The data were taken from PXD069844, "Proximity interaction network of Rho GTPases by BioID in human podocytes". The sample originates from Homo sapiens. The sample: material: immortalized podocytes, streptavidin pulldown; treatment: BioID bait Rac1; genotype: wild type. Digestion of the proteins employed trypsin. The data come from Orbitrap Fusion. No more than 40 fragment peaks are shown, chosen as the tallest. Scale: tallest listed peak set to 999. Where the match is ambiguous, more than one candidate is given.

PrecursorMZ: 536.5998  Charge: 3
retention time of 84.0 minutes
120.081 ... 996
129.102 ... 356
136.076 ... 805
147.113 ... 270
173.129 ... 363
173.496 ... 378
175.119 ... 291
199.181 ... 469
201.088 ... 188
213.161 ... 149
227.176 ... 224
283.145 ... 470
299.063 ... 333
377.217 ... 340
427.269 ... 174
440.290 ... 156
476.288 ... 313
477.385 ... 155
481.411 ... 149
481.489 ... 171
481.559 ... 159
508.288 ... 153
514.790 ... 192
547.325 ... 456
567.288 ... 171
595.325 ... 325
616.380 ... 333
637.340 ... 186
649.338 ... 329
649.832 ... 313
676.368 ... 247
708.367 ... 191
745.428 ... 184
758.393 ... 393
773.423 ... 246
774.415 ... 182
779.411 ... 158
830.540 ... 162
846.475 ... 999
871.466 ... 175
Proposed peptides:
1. FYFQDKAAGNFATK (prob. 0.90)
Mods: none | Molecular formula: C76H106N18O21 | Calculated monoisotopic mass: 1606.7780 Da | Precursor error: -0.3 ppm | Bond coverage: 5 of 13 | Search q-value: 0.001 | Residues the ladder does not order: F1-Y2, F3-K6, G9-T13
Matched peaks: 120.081 is F immonium; 129.102 is y1-H2O; 136.076 is Y immonium; 147.113 is y1; 283.145 is a2; 567.288 is y11-NH3++; 637.340 is y6; 649.338 is y12++; 708.367 is y7; 779.411 is y8